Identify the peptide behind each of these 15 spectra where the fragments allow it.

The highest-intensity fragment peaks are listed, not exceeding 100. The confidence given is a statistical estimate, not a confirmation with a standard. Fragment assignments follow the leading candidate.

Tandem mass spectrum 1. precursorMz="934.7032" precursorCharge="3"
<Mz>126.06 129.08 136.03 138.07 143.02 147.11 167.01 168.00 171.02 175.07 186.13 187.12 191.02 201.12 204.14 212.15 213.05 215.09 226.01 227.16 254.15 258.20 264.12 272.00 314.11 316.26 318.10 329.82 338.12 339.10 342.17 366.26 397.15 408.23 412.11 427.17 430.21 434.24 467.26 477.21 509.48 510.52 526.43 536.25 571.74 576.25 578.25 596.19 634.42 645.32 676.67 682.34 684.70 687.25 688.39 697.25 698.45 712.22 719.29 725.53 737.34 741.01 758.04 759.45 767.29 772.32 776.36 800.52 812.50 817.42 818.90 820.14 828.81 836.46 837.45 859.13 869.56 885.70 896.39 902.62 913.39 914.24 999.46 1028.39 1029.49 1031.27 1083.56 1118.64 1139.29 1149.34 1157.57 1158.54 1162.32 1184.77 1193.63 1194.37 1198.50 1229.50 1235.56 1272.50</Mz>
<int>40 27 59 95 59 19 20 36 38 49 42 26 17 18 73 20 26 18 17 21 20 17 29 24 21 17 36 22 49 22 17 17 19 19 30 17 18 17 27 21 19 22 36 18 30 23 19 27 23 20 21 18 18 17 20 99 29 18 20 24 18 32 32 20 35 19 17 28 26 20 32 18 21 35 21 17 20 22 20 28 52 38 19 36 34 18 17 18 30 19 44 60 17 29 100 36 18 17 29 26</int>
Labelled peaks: none made
Suggested sequence: none found
Neutral mass: 2801.088 Da

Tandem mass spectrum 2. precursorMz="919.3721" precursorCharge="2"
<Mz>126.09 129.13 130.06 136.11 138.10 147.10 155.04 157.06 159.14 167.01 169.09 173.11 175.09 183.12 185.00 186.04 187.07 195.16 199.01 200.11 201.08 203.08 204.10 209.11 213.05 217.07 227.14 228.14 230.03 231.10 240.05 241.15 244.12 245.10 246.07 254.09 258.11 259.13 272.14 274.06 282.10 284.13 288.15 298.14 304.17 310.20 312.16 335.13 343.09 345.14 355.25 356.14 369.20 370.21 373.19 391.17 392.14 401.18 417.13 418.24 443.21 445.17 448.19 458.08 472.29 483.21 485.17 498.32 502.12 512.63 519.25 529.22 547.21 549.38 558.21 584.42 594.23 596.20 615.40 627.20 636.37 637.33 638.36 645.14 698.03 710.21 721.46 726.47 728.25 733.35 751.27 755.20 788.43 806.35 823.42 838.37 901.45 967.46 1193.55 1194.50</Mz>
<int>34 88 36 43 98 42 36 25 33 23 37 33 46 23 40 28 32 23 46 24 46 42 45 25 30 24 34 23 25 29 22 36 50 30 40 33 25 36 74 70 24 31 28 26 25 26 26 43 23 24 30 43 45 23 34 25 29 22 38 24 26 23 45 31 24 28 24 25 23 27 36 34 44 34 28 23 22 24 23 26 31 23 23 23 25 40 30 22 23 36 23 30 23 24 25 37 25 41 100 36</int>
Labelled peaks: y11 at 1193.55 | y1-H2O at 129.13 | b3-H3PO4 at 272.14 | a2 at 175.09 | y4 at 448.19 | b6-H3PO4 at 547.21 | y3 at 335.13 | y1 at 147.10 | b2 at 203.08 | y9 at 967.46 | b2-H2O at 185.00 | y8 at 838.37 | y11 13C at 1194.50 | y5 at 549.38 | y6 at 636.37 | y2-NH3 at 231.10 | b6-H2O at 627.20 | y7 at 751.27 | b6 at 645.14
Suggested sequence: SDS[Phospho]FGAPEESDSTLSTK [90%]; or S[Phospho]DSFGAPEESDSTLSTK [5%]
Localization is not certain.
PTMs: phosphorylation on S3 | Neutral mass: 1836.730 Da

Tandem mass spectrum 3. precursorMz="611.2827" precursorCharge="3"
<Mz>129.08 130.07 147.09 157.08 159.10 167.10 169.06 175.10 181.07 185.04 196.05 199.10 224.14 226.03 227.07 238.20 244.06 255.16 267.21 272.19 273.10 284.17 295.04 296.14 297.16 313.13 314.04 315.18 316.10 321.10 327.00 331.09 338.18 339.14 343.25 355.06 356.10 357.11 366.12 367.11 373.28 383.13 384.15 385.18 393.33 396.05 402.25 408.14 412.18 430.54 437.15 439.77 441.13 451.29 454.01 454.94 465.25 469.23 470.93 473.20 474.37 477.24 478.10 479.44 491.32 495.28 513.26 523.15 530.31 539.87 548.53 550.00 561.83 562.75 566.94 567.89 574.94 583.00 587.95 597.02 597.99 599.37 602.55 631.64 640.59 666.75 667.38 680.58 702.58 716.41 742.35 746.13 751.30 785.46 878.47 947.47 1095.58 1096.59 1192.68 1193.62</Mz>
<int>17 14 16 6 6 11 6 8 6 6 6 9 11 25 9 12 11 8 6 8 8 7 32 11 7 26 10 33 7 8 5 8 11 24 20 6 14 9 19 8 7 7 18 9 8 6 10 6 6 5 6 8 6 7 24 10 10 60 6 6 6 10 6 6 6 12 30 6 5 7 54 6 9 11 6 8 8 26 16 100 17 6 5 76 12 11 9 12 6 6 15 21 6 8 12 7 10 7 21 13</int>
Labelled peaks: y11^2 at 548.53 | y3 at 315.18 | b3-H2O at 313.13 | y12-H3PO4^2 at 583.00 | b2-H2O at 226.03 | y16-H3PO4^2 at 746.13 | y11^3 at 366.12 | b4-H2O or y4-H2O at 384.15 | y1-H2O at 129.08 | b12-H3PO4^2 at 587.95 | y1 at 147.09 | y13^2 or b13^2 at 680.58 | b2 at 244.06 | b14-H3PO4^2 or y14-H3PO4^2 at 666.75 | y4 or b4 at 402.25 | y11 at 1095.58 | y8 at 785.46 | b3 at 331.09 | y11 13C at 1096.59 | y15-H3PO4^2 at 702.58
Suggested sequence: ENSAAPS[Phospho]PGRPQSASPAK [95%]
PTMs: phosphorylation on S7 | Neutral mass: 1830.826 Da

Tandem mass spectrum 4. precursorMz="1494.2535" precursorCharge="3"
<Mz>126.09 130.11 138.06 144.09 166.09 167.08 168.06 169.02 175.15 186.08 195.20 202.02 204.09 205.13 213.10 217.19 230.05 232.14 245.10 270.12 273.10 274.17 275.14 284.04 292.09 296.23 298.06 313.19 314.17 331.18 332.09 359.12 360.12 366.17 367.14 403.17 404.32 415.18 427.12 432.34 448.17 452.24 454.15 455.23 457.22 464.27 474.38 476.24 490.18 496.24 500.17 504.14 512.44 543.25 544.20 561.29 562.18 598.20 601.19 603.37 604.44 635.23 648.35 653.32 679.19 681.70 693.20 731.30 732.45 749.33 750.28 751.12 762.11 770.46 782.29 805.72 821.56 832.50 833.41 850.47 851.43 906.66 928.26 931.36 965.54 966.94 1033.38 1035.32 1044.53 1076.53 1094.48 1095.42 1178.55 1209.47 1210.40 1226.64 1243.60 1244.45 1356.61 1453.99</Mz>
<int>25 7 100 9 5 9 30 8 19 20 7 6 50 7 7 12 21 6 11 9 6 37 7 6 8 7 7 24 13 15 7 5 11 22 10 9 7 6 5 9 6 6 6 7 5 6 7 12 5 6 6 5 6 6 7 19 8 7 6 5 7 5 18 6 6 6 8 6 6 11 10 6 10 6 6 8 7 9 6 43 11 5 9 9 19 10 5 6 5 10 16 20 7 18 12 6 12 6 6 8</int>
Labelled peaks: none made
Suggested sequence: unassigned
Neutral mass: 4479.739 Da

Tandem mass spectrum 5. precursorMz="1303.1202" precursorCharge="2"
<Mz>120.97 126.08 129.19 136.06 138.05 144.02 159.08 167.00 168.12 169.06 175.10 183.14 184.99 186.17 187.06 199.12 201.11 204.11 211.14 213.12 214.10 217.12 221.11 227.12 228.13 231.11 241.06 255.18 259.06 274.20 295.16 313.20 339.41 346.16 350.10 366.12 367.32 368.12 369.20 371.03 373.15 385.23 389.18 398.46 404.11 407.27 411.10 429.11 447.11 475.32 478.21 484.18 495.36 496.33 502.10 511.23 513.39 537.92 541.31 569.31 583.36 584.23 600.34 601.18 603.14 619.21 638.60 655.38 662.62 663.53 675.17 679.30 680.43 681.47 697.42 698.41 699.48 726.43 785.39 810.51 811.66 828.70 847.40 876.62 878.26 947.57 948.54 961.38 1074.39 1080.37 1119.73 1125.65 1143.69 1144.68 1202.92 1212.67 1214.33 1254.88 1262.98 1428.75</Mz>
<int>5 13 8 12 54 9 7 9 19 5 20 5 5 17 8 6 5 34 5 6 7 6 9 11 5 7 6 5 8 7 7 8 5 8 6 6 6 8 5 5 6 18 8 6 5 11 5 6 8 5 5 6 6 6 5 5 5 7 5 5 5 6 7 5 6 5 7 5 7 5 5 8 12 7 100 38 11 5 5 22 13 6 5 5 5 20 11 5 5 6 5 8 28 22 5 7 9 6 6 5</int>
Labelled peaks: y6 at 697.42 | y6 13C at 698.41 | y10 at 1143.69 | y7 at 810.51 | y10 13C at 1144.68 | y1 at 175.10 | y8 at 947.57 | y3 at 385.23 | y7 13C at 811.66 | Y immonium at 136.06 | y6-NH3 at 680.43 | y8 13C at 948.54 | b4 at 407.27 | b4-H2O at 389.18 | y10-H2O at 1125.65 | a2 at 159.08 | y11-H3PO4 at 1212.67 | y5 at 600.34 | y4-NH3 at 496.33 | y4-H2O at 495.36 | y3-H2O at 367.32 | b3 at 350.10 | a5 at 478.21 | y4 at 513.39 | y5-NH3 at 583.36
Suggested sequence: SVYGVTDETQSQS[Phospho]PVHIPSQPIR [90%]
PTMs: phosphorylation on S13 | Neutral mass: 2604.226 Da

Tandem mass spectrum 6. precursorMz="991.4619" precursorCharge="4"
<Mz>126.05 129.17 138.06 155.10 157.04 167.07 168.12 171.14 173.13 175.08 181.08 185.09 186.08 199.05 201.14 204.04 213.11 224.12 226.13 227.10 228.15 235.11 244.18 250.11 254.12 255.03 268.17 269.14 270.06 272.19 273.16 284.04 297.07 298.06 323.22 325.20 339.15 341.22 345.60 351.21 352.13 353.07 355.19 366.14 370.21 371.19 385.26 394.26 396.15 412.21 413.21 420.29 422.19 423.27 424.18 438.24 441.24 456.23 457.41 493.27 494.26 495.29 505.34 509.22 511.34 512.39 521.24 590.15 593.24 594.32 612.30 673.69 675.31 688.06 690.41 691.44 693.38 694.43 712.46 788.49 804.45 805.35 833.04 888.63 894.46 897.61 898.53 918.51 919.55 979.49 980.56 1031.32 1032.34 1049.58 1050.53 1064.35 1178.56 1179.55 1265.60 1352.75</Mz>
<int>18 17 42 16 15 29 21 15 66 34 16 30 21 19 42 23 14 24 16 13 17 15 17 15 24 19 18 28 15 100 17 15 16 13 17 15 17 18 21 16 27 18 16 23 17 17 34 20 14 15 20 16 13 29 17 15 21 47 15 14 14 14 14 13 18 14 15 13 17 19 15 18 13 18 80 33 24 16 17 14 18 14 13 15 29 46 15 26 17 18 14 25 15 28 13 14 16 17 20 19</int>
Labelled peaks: none made
Suggested sequence: unidentified
Neutral mass: 3961.818 Da

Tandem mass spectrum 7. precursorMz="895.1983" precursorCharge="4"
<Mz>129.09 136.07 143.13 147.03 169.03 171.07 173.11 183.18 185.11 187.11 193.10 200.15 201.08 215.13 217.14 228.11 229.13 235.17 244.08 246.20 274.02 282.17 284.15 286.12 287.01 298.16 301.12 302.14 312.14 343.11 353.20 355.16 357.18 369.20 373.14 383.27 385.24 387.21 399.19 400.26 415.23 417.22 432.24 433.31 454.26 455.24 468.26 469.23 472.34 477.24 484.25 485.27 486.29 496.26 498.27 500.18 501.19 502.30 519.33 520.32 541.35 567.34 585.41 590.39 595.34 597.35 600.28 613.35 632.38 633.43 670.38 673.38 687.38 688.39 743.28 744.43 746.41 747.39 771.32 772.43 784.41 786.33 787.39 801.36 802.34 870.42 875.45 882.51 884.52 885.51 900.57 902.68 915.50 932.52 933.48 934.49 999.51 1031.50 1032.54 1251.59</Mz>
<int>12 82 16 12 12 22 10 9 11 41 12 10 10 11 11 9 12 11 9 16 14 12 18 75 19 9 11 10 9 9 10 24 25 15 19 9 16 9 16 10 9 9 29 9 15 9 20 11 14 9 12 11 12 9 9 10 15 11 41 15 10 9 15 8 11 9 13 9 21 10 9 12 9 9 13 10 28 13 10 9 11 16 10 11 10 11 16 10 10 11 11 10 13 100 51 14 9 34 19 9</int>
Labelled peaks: y9 at 932.52 | Y immonium at 136.07 | b3 at 286.12 | y9 13C at 933.48 | y5 at 519.33 | y10 at 1031.50 | y4 at 432.24 | y7 at 746.41 | y3-H2O or a4 at 357.18 | b2 at 171.07 | y6 at 632.38 | y10 13C at 1032.54 | b4 at 385.24 | y8 at 875.45 | y2 at 246.20 | a2 at 143.13 | y5 13C at 520.32 | b6 at 585.41 | b5-H2O at 454.26 | b5 at 472.34 | y7 13C at 747.39 | y2-NH3 at 229.13 | y1-H2O at 129.09 | y1 at 147.03 | b8 at 801.36 | b9 at 900.57 | b9-H2O at 882.51 | y6 13C at 633.43 | b6-H2O at 567.34 | y12 at 1251.59 | y4 13C at 433.31 | y4-NH3 at 415.23
Suggested sequence: VADVSISEVTTLLGNVHS[Phospho]PVVEGYVGENISGEVK [50%]; or VADVSISEVT[Phospho]TLLGNVHSPVVEGYVGENISGEVK [30%]; or VADVSISEVTT[Phospho]LLGNVHSPVVEGYVGENISGEVK [15%]
Localization is not certain.
Neutral mass: 3576.764 Da

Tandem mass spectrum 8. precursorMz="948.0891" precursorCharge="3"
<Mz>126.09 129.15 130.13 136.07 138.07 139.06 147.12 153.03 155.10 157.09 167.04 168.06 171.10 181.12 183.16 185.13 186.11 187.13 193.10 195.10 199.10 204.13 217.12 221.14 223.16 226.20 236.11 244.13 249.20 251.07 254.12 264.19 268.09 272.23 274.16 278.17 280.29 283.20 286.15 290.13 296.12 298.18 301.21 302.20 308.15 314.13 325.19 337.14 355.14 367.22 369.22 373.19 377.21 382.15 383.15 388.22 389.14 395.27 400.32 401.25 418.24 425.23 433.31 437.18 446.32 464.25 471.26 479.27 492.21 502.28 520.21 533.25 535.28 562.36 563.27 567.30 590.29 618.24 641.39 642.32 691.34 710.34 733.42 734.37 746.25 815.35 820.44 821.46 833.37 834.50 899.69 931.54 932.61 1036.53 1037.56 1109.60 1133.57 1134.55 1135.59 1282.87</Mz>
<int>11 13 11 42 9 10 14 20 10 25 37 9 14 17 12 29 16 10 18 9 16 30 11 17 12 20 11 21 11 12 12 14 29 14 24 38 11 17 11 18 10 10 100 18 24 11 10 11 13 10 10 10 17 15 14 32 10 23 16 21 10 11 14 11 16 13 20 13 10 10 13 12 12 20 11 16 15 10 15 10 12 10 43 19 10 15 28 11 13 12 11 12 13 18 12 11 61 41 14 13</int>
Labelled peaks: y3 at 301.21 | y11 at 1133.57 | y7 at 733.42 | Y immonium at 136.07 | y11 13C at 1134.55 | y4 at 388.22 | y2 at 204.13 | y8 at 820.44 | b3 at 308.15 | b4 at 471.26 | y7 13C at 734.37 | a2 at 193.10 | b3-H2O at 290.13 | y10 at 1036.53 | y3-H2O at 283.20 | b2 at 221.14 | a5 at 590.29 | y1 at 147.12 | y1-H2O at 129.15 | y10 13C at 1037.56 | y5 at 535.28 | a6 at 691.34 | y8 13C at 821.46 | b5 at 618.24 | y14^2 at 710.34 | y4 13C at 389.14
Suggested sequence: GYSYFTGSS[Phospho]PPLSPSTPSESPTFSPGK [40%]; or GYSYFTGSSPPLS[Phospho]PSTPSESPTFSPGK [20%]; or GYSYFTGS[Phospho]SPPLSPSTPSESPTFSPGK [10%]; or GYSYFT[Phospho]GSSPPLSPSTPSESPTFSPGK [10%]
Localization is not certain.
Neutral mass: 2841.245 Da

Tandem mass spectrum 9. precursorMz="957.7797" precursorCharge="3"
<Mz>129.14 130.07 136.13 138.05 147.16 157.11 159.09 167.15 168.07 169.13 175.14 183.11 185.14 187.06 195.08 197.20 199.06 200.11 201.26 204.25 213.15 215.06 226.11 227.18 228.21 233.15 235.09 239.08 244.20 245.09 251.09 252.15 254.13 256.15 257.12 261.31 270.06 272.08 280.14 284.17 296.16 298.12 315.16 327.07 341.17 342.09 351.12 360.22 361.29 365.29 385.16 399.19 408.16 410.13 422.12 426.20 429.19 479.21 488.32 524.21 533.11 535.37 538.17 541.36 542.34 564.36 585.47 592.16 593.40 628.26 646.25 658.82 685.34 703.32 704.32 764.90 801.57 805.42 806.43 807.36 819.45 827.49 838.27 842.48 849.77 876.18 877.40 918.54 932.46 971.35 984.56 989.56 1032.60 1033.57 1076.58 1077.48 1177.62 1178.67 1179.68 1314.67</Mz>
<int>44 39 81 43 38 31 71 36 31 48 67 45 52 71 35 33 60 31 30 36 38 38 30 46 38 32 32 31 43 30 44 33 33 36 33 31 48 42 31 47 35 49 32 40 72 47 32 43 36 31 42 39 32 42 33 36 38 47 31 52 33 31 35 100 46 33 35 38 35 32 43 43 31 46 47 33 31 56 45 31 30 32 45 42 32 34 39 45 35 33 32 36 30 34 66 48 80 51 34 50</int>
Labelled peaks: none made
Suggested sequence: unidentified
Neutral mass: 2870.317 Da

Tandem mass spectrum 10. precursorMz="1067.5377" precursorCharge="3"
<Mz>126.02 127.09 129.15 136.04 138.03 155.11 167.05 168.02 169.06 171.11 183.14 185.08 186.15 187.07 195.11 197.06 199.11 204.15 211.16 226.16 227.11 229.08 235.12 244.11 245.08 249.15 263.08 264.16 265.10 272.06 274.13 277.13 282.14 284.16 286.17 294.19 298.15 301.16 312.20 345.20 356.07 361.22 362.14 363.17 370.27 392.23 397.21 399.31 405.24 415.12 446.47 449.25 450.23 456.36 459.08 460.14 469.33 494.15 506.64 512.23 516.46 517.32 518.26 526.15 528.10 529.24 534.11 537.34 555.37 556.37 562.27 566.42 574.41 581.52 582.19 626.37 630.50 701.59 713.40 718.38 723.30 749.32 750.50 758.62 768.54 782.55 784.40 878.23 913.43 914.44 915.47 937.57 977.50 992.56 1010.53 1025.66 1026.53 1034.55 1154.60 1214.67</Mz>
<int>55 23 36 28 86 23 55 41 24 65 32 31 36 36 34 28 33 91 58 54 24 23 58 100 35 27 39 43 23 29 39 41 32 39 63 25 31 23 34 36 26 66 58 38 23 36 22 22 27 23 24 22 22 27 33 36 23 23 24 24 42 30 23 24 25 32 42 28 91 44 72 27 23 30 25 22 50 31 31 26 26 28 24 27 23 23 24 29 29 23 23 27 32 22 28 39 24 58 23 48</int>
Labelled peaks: none made
Suggested sequence: none found
Neutral mass: 3199.591 Da

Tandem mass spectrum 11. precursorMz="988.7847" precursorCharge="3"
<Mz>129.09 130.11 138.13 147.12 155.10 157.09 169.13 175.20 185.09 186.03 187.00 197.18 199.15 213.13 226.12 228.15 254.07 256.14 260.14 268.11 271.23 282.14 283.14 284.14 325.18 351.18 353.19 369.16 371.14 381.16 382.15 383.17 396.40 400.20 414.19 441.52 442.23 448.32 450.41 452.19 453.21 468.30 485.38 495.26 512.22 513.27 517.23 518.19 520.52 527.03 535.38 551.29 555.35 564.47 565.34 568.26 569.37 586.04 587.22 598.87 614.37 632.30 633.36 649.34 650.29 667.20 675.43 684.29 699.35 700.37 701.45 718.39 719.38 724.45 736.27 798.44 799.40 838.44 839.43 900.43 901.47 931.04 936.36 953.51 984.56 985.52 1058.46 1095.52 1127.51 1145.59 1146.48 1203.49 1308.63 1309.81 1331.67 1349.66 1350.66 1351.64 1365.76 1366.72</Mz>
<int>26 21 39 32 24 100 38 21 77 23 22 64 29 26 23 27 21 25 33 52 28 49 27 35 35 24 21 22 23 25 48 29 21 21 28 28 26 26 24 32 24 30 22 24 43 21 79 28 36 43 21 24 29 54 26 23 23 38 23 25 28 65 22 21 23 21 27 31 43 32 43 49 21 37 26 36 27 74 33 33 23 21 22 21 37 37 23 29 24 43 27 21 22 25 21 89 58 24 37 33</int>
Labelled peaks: a2 at 157.09 | y13-H3PO4 at 1349.66 | b2 at 185.09 | y8-H3PO4 or y24^3 at 838.44 | y6 at 632.30 | b3 at 282.14 | b12 at 1145.59 | y13^2 at 724.45 | y2 at 260.14 | b9 at 900.43 | b5 at 452.19 | y1 at 147.12 | y6-H2O at 614.37 | b12 13C at 1146.48 | y4 at 448.32 | y1-H2O at 129.09 | b4 at 381.16 | b12-H2O at 1127.51 | b9 13C at 901.47 | y8 at 936.36 | y6 13C at 633.36 | y9-H3PO4 at 953.51 | a3 at 254.07 | y7^2 at 400.20 | y5 at 535.38
Suggested sequence: SPPVAM[Oxidation]ETASTGMAAVPDALDHS[Phospho]PSSTLK [85%]; or SPPVAMETASTGM[Oxidation]AAVPDALDHS[Phospho]PSSTLK [10%]
Localization is not certain.
PTMs: oxidation on M6 and phosphorylation on S23 | Neutral mass: 2963.332 Da

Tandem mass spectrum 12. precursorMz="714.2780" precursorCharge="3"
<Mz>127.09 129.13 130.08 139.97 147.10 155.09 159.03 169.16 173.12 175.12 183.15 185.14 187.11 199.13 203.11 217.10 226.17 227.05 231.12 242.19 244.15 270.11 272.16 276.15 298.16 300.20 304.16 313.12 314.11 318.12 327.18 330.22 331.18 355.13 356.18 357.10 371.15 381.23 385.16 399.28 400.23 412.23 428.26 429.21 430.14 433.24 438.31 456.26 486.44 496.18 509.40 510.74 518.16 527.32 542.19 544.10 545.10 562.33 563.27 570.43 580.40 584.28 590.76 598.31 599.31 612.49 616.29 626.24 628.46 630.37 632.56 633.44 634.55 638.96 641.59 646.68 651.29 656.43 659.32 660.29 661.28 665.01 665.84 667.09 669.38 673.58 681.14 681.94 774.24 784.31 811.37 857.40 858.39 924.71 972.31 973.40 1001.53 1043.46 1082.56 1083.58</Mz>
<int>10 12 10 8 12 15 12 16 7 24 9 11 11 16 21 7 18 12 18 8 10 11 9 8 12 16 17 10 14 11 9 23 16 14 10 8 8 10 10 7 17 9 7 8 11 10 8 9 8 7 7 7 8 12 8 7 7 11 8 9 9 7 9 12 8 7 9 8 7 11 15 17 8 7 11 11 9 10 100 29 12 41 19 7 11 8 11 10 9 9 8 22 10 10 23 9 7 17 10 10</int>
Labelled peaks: y5 at 659.32 | y5 13C at 660.29 | y1 at 175.12 | y8-H3PO4 at 972.31 | y7-H3PO4 at 857.40 | b3 at 226.17 | y9-H3PO4 at 1043.46 | y2 at 304.16 | b2 at 155.09 | b4 at 355.13 | b7 at 598.31 | b6 or b12-H2O^2 at 527.32 | b8 at 669.38 | y11-H3PO4^2 at 630.37 | y4 at 562.33 | y3 at 433.24 | a2 at 127.09 | y7-H3PO4 13C at 858.39 | y8-H3PO4 13C at 973.40 | y6 at 774.24 | b5 at 456.26 | b9 at 784.31 | b8-H2O at 651.29 | a4 at 327.18 | b5-H2O at 438.31 | y3^2 at 217.10 | a5 at 428.26
Suggested sequence: GPAETAAADSEADT[Phospho]DPEEER [98%]
PTMs: phosphorylation on T14 | Neutral mass: 2139.812 Da

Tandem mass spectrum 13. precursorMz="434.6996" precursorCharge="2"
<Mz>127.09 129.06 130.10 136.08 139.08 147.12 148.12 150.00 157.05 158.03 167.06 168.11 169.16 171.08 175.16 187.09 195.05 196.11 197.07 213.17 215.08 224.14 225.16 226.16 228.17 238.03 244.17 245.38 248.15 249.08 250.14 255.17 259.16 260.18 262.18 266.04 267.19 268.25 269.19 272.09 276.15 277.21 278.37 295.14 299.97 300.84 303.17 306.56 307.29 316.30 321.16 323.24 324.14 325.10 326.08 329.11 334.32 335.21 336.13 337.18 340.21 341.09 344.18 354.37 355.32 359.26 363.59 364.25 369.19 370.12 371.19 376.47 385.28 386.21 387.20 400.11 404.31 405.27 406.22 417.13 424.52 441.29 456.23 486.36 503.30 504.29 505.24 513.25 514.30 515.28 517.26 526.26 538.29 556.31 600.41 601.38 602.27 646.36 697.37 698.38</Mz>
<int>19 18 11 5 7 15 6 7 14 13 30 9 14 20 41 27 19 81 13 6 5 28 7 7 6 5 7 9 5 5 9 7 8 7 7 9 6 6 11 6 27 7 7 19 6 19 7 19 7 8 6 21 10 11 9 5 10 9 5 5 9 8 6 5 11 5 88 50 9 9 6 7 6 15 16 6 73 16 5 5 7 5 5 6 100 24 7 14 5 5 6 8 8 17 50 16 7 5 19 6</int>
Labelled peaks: y5-H3PO4 at 503.30 | y6-H3PO4 at 600.41 | y1 at 175.16 | y2 at 276.15 | y5-H3PO4 13C at 504.29 | b2 at 171.08 | y1-H2O at 157.05 | b4 at 325.10 | b3-H2O at 250.14 | y4-H2O at 526.26 | b4-H2O at 307.29 | b3 at 268.25
Suggested sequence: VAPGT[Phospho]STR [75%]; or VAPGTS[Phospho]TR [15%]; or T[Phospho]SPVQTR [5%]
Neutral mass: 867.385 Da

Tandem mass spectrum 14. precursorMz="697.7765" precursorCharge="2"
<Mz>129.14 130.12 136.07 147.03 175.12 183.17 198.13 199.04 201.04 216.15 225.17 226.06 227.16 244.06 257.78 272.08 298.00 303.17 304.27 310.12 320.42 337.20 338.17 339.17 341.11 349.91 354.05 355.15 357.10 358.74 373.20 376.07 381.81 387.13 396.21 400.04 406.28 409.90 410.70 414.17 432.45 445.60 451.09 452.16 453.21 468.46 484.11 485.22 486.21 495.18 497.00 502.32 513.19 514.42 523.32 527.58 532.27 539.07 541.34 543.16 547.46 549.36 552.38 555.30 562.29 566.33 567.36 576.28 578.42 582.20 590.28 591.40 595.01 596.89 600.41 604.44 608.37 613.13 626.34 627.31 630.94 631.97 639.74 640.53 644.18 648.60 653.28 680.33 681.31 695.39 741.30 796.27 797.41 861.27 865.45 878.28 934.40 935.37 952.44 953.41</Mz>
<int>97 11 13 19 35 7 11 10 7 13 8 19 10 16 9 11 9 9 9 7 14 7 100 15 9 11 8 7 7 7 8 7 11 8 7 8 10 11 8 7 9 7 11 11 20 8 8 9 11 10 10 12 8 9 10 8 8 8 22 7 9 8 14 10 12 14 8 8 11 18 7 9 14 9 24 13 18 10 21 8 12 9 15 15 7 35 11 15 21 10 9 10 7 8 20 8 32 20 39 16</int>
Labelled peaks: y2 at 338.17 | y8-H3PO4 at 952.44 | parent-H3PO4^2 at 648.60 | y1 at 175.12 | y5 at 681.31 | y7-H3PO4 at 865.45 | y3 at 453.21 | b5-NH3 at 582.20 | y8-H3PO4 13C at 953.41 | y4 at 566.33 | Y immonium at 136.07 | y6 at 796.27 | y4-NH3 at 549.36 | b4-H2O at 414.17
Suggested sequence: ESKSS[Phospho]DDIDYR [85%]; or ESKS[Phospho]SDDIDYR [10%]
Localization is not certain.
PTMs: phosphorylation on S5 | Neutral mass: 1393.538 Da

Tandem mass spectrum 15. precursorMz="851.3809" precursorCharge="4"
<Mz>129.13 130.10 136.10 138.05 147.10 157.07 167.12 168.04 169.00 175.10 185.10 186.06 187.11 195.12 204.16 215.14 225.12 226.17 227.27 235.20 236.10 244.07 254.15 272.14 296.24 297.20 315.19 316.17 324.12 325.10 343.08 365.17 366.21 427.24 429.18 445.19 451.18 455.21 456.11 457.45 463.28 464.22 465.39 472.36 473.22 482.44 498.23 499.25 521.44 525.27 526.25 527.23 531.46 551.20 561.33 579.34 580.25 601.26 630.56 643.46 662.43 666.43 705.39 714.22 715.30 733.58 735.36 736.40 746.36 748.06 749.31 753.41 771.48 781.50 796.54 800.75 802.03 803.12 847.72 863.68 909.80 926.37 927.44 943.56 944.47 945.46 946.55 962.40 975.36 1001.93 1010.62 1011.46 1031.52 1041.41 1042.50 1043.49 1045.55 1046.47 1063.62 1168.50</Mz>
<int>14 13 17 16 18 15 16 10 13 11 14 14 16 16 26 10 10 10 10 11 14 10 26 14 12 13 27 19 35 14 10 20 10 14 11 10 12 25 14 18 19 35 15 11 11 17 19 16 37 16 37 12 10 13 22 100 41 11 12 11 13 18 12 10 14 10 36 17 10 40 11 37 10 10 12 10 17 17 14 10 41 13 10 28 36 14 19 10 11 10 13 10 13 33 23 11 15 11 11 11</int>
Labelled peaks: y5 at 579.34 | y5 13C at 580.25 | b15^2 or b25-H3PO4^3 at 909.80 | b12^2 at 748.06 | y9^2 at 521.44 | y8 at 944.47 | b19^3 or y20^3 at 735.36 | b3 at 464.22 | y9 at 1041.41 | y9-H3PO4 at 943.56 | y9 13C at 1042.50 | y5-H2O at 561.33 | y1 at 147.10 | b11^2 at 666.43 | Y immonium at 136.10 | y8 13C at 945.46 | y1-H2O at 129.13 | b17^2 at 1010.62 | y8-H2O at 926.37 | b4 at 551.20 | y6-H3PO4 at 662.43 | b13^2 at 796.54 | b6 at 749.31
Suggested sequence: YYHSPTNTVHMYPPEMAPSSAPPST[Phospho]PPTHK [80%]; or YYHSPTNTVHMYPPEMAPSSAPPS[Phospho]TPPTHK [15%]
Localization is not certain.
Neutral mass: 3401.494 Da

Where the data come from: Sample organism: Mus musculus. The mass spectrometer used for acquisition was Orbitrap Fusion Lumos. Fragment m/z values are accurate only to about 0.5.